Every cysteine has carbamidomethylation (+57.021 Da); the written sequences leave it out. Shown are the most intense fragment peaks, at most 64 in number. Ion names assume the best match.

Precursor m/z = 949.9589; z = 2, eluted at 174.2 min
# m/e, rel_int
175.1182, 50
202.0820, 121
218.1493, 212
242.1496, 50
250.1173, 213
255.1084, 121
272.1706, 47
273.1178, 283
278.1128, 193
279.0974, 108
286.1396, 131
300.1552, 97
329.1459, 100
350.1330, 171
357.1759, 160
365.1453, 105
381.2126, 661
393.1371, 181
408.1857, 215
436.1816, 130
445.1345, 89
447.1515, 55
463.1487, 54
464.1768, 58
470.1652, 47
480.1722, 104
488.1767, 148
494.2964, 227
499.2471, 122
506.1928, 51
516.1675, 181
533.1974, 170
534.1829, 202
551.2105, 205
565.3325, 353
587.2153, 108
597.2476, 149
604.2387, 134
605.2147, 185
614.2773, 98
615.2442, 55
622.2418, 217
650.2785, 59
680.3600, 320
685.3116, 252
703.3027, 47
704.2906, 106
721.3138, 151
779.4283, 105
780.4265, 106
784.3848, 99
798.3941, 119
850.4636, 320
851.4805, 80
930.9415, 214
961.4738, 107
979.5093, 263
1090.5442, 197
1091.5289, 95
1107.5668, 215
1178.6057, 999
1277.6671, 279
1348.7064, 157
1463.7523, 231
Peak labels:
202.08,SN internal
218.15,y2+
242.15,AVA internal
250.12,NY-CO internal
255.11,b3-H2O+
273.12,b3+
278.11,NY internal
279.10,YD internal
286.14,DAV internal
300.16,EAV internal
329.15,AQE internal
350.13,YDA internal
357.18,DAVA internal
365.15,SNY internal
381.21,y3+
393.14,NYD internal
408.19,a4+
436.18,b4+
464.18,NYDA internal
480.17,SNYD internal
494.30,y4+
533.20,b5-H2O+
534.18,b5-NH3+
551.21,b5+
565.33,y5+
604.24,b6-H2O+
605.21,b6-NH3+
622.24,b6+
680.36,y6+
703.30,b7-H2O+
704.29,b7-NH3+
721.31,b7+
779.43,y7+
780.43,y7+ isotope
850.46,y8+
979.51,y9+
1090.54,y10-NH3+
1107.57,y10+
1178.61,y11+
1277.67,y12+
1348.71,y13+
Putative peptide: ASNYDAVAQEAVDAIYAK (very high)
PTMs: none
Formula: C83H127N21O30
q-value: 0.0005
Order not fixed by the main ion series: A1-N3, A17-K18

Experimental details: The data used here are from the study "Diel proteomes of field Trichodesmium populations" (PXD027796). Recorded for this sample: organism: Trichodesmium; material: colonies of mixed morphology; setting: open ocean surface, subtropical Atlantic; extract: SDS protein extract, tryptic digest. Peptides were generated by digestion with trypsin. These spectra were measured on Q Exactive HF.